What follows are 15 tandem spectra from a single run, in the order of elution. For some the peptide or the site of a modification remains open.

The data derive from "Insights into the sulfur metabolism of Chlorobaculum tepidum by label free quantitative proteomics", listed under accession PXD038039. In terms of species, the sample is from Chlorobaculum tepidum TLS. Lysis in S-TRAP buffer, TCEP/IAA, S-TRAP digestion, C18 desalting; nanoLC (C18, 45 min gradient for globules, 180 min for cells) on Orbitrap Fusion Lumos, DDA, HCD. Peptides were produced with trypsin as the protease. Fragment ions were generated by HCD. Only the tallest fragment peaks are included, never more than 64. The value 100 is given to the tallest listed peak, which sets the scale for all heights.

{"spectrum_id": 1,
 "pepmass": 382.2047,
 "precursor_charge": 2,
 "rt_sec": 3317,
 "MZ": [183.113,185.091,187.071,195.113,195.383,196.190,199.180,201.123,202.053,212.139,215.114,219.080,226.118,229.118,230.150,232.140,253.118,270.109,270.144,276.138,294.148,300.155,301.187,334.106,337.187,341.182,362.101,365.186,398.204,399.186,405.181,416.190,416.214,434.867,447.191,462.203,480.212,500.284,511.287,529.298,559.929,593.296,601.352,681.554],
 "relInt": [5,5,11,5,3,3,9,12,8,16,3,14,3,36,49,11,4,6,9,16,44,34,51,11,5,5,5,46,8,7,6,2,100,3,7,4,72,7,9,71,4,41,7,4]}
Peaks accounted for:
y2-CH4SO: 230.15
y2-H2O: 276.14
y2: 294.15
internal IDA: 300.16
y3-CH4SO: 301.19
internal DAM(ox): 334.11
y3: 365.19
y4-CH4SO: 416.21
internal IDAM(ox): 447.19
y4-H2O: 462.20
y4: 480.21
y5-CH4SO: 529.30
y5: 593.30
Best match: GLIDAM(ox)K (high, 85%)
PTMs: oxidation on M6 | Formula: C32H58N8O11S | Cleavages seen: 4 of 6 | Protein: 4-hydroxy-tetrahydrodipicolinate synthase (dapA, Q8KC06) | Observed mass: 762.395 Da

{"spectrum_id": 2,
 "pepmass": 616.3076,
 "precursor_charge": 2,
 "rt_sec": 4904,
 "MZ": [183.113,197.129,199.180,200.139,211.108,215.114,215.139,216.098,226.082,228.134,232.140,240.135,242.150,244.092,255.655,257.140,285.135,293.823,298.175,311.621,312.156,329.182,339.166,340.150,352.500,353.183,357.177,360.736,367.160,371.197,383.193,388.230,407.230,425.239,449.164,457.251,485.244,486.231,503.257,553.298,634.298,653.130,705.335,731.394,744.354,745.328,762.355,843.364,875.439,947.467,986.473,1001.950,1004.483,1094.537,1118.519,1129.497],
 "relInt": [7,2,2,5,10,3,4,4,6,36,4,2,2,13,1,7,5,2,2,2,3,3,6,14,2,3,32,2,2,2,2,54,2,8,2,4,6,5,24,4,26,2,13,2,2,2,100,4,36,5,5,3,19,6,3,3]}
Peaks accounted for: no ion series assigned
Best match: no peptide assigned
Observed mass: 1230.601 Da

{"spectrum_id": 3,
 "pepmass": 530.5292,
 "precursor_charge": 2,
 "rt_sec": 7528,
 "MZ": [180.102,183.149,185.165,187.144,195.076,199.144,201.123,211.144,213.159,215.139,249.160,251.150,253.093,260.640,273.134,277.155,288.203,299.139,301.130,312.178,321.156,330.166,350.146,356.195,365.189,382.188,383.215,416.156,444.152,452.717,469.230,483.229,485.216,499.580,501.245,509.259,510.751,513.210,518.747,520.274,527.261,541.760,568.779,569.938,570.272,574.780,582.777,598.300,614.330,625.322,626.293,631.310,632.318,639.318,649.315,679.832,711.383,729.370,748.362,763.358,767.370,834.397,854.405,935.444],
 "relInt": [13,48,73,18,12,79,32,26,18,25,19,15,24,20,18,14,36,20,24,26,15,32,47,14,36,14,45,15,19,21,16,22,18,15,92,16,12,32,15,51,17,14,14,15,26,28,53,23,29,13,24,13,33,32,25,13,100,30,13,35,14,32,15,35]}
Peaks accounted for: no ion series assigned
Best match: not identified
Observed mass: 1059.044 Da
Part of the spectrum fits: VVVLPDHYIFTANEHAHR, 4+, precursor 530.28. Ions: b2 199.14, y2 312.18, y3 383.22, y4 520.27, y5 649.32, y6 763.36, y7 834.40, y8 935.44

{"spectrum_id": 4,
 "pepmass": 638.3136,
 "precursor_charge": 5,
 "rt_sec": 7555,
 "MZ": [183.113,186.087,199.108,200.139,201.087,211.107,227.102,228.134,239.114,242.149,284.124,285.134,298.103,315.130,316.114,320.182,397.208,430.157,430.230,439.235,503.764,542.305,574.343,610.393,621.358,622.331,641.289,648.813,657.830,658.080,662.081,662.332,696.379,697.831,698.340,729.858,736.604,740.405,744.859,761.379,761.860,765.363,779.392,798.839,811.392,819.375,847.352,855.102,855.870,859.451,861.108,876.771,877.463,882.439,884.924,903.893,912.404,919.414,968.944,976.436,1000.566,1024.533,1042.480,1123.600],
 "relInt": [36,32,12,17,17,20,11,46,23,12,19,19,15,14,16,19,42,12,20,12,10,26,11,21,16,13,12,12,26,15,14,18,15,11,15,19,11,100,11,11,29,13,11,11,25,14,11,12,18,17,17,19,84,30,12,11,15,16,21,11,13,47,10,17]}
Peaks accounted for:
internal NA: 186.09
internal TP: 199.11
a2: 200.14
internal AE: 201.09
b2-NH3: 211.11
internal PE: 227.10
b2: 228.13
internal HT: 239.11
internal IQ: 242.15
internal PGE: 284.12
internal FH: 285.13
internal AED-H2O: 298.10
internal NAE: 315.13
internal AED: 316.11
y7²⁺: 320.18
internal PGEI: 397.21
internal NAED: 430.16
y9-H2O²⁺: 430.23
y9²⁺: 439.24
y10-H2O²⁺: 503.76
y6: 542.31
y7-NH3: 622.33
y8: 740.41
b14²⁺: 819.38
y9-H2O: 859.45
y9: 877.46
y24³⁺: 882.44
b16-NH3²⁺: 903.89
b16²⁺: 912.40
b17²⁺: 968.94
y10: 1024.53
y11: 1123.60
Best match: INAEDPEHM(ox)FRPSPGEIQVFHTPGGPGVR (high, 90%)
PTMs: oxidation on M9 | Formula: C140H211N41O43S | Cleavages seen: 11 of 28 | Protein: Biotin carboxylase (accC, Q8KG13) | Observed mass: 3186.532 Da

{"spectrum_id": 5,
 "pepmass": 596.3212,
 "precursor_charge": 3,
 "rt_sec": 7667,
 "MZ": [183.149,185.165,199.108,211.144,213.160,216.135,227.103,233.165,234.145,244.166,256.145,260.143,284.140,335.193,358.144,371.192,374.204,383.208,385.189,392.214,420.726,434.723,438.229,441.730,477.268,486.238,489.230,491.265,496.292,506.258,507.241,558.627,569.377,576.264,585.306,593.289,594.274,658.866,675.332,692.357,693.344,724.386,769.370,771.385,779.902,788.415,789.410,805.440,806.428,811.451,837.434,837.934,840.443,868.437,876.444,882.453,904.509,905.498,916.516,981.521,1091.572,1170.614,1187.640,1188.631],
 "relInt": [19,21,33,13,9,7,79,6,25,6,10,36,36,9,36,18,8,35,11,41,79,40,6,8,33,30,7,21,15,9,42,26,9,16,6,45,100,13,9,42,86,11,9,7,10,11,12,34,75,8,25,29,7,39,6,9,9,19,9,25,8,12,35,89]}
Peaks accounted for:
y2-H2O: 216.14
y2: 234.15
b8²⁺: 477.27
y8²⁺: 491.27
y10²⁺: 585.31
y8: 981.52
Best match: KRGLYSTFDQPLFSK (very low, 20%) / IPEMKPWVIVSNGTSK with an M+1 precursor (very low, 5%)
Observed mass: 1785.942 Da

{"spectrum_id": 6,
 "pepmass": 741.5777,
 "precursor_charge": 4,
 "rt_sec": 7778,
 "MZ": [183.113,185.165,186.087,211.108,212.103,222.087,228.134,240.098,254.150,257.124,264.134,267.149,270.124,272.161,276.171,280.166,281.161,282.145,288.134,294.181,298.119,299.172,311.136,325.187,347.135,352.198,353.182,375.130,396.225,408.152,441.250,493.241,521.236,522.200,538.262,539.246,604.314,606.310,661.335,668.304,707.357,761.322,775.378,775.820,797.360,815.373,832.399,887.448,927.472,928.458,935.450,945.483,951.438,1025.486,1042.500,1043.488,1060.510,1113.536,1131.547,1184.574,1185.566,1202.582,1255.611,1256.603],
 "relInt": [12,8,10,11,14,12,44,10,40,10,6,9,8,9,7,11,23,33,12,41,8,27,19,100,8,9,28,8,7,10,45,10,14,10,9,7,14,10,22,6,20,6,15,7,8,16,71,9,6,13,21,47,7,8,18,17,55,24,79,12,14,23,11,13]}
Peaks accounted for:
a2: 288.13
b2-H2O: 298.12
y6: 606.31
y7: 707.36
y9: 935.45
Best match: EWAM(ox)EHGATHYTHWFQPMTGTTAEK (low, 55%) / EWAMEHGATHYTHWFQPM(ox)TGTTAEK (very low, 5%)
Observed mass: 2962.282 Da

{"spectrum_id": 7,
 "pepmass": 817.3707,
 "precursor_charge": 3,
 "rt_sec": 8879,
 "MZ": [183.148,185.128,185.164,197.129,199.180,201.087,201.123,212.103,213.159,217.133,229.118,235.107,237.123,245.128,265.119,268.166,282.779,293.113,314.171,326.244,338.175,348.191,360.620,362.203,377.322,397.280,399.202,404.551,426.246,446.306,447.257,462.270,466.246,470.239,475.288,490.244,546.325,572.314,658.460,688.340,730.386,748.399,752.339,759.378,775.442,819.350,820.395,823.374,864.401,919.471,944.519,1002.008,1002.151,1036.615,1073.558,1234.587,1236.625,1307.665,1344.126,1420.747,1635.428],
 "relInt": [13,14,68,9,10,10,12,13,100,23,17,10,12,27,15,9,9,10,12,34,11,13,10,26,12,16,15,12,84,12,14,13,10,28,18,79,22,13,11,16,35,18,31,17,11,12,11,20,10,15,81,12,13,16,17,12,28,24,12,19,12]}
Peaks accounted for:
y4-CH4SO: 426.25
y4: 490.24
y6-CH4SO: 688.34
y6: 752.34
y7-CH4SO: 759.38
y7: 823.37
b11: 1234.59
Best match: GVDDWVYKEAAETYAFDPAM(ox)R (low, 60%)
Observed mass: 2449.090 Da

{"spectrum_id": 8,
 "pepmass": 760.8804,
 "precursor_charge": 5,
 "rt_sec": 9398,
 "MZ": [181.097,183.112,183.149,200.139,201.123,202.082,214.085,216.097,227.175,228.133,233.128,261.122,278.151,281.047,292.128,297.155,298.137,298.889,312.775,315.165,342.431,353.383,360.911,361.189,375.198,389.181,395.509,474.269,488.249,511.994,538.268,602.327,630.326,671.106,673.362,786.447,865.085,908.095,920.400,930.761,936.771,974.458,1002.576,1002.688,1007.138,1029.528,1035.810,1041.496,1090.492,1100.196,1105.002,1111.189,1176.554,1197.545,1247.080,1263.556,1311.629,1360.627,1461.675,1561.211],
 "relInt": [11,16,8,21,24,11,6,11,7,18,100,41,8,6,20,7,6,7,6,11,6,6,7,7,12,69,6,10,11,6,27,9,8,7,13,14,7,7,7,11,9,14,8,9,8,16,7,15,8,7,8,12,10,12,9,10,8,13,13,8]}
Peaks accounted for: no ion series assigned
Best match: no reliable match
Observed mass: 3799.366 Da

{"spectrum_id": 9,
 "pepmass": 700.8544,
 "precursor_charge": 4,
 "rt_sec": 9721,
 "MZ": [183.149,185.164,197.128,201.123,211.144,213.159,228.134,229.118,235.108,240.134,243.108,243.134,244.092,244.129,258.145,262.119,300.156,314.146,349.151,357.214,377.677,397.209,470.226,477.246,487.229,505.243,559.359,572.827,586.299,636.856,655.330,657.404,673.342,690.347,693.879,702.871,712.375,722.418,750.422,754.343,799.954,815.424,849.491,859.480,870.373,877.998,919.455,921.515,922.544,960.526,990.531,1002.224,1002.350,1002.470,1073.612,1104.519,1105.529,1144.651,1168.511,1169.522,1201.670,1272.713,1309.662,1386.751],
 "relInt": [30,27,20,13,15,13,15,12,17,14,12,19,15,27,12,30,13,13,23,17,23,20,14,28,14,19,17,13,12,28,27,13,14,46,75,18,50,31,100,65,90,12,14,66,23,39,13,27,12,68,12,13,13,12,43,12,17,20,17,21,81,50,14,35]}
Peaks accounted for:
b2-H2O: 240.13
b2: 258.15
y6²⁺: 377.68
b12²⁺: 655.33
y6-CH4SO: 690.35
b13-H2O²⁺: 702.87
b6: 712.38
y6: 754.34
y10-CH4SO: 1104.52
y10: 1168.51
y10 13C: 1169.52
b12: 1309.66
Best match: EKHLGFPASVDQLPIGEIDPM(ox)FSEK (low, 60%)
Observed mass: 2799.388 Da
Probable co-eluting peptide: GGFSGVVLNAGALTHYSIALR, 3+, precursor 701.72. Ions: b3 262.12, b4 349.15, b6 505.24, y5 559.36, y6 722.42, y7 859.48, y8 960.53, y9 1073.61, y10 1144.65, y11 1201.67, y12 1272.71, y13 1386.75

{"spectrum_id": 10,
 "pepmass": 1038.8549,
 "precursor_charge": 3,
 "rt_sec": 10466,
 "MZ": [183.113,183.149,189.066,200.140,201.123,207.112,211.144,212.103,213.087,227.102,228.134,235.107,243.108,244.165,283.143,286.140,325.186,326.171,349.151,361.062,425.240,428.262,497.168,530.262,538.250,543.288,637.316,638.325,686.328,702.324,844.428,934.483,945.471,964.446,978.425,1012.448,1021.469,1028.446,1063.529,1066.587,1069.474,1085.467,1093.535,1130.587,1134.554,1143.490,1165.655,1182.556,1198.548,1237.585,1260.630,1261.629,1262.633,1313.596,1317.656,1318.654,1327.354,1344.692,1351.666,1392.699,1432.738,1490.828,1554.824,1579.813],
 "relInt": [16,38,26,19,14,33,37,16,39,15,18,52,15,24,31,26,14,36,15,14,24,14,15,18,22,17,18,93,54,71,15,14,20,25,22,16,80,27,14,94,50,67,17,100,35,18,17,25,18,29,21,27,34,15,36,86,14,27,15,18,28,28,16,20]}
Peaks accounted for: no ion series assigned
Best match: unidentified
Observed mass: 3113.543 Da
Part of the spectrum fits: GDIMLIDDHINLLGANPLIGPNDPEM(ox)GPR, 3+, precursor 1038.52. Ions: b3 286.14, b5 530.26, y6 702.32, y9 1028.45, y10 1085.47, y11 1198.55, b11 1237.59

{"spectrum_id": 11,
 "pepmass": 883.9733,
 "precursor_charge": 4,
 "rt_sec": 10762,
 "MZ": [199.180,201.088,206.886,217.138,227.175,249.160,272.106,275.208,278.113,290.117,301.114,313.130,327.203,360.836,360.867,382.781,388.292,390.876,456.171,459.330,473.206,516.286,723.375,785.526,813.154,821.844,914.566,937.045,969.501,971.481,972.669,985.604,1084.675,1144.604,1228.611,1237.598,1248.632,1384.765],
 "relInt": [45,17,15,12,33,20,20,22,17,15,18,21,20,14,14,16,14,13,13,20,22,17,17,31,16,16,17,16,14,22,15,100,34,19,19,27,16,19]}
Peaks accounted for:
a2: 199.18
internal AE: 201.09
b2: 227.18
internal GTM-H2O: 272.11
y2: 275.21
internal YN: 278.11
internal GTM: 290.12
internal ADN: 301.11
internal AAAL: 327.20
y3: 388.29
y4: 459.33
internal PM(ox)ID: 473.21
b5: 516.29
y8: 785.53
y9: 914.57
y10: 985.60
y11: 1084.68
Best match: ILGTMLGGYNVKPM(ox)IDALSSADNAVAEAAALALKK (moderate, 75%) / ILGTM(ox)LGGYNVKPMIDALSSADNAVAEAAALALKK (very low, 10%)
Protein: Aconitate hydratase B (acn, Q8KEY9) | Observed mass: 3531.864 Da

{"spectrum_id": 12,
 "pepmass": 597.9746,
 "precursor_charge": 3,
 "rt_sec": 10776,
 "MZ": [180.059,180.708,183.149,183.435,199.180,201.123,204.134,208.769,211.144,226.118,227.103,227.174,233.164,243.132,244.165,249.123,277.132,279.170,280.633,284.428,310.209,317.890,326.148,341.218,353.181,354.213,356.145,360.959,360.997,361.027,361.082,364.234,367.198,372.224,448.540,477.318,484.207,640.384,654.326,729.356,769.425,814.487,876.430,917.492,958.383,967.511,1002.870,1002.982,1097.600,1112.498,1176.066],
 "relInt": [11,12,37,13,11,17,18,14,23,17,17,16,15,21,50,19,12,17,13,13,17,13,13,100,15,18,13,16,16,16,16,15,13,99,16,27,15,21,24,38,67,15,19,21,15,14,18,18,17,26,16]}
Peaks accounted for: no ion series assigned
Best match: no reliable match
Observed mass: 1790.902 Da

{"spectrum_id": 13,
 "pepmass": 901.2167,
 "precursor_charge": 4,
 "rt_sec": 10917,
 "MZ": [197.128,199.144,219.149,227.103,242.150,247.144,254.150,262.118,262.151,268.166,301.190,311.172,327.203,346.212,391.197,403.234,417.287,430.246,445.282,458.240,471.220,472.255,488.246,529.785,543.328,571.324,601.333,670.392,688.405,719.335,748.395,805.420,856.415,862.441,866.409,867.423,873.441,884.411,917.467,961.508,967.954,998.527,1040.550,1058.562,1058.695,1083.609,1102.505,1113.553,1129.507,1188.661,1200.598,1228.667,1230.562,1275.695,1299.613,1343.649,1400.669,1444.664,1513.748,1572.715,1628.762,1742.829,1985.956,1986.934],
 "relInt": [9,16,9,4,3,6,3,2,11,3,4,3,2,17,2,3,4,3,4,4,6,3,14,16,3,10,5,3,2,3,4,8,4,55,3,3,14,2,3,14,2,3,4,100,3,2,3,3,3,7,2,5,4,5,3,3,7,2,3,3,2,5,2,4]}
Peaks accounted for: no ion series assigned
Best match: unassigned
Observed mass: 3600.838 Da

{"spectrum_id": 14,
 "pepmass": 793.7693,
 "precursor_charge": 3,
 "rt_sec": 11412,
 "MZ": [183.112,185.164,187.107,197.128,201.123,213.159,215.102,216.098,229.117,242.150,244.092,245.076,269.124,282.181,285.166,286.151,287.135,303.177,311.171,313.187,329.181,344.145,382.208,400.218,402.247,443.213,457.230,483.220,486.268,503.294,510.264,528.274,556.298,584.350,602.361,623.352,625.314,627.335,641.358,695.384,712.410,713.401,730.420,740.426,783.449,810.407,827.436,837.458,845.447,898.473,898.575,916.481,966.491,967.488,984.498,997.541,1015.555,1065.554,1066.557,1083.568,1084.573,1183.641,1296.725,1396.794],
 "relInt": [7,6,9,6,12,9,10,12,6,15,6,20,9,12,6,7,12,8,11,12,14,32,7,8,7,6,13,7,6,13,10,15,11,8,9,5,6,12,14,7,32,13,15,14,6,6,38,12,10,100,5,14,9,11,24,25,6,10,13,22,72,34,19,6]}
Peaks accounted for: no ion series assigned
Best match: unknown
Observed mass: 2378.286 Da

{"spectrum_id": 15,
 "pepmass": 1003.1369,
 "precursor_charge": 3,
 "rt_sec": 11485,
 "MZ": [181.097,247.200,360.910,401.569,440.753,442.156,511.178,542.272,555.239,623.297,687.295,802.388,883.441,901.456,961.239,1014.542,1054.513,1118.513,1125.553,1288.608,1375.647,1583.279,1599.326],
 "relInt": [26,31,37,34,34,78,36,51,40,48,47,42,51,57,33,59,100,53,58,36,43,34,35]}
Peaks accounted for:
internal PDND: 442.16
b5: 542.27
internal PDNDL: 555.24
y5-CH4SO: 623.30
y5: 687.30
b7: 802.39
b8-H2O: 883.44
b8: 901.46
b9: 1014.54
y9-CH4SO: 1054.51
y9: 1118.51
y10-CH4SO: 1125.55
y11-CH4SO: 1288.61
y12-CH4SO: 1375.65
Best match: HSLGFPYVLPDNDLSYAGNFLSMM(ox)FR (very low, 30%) / HSLGFPYVLPDNDLSYAGNFLSM(ox)MFR (very low, 25%)
Observed mass: 3006.389 Da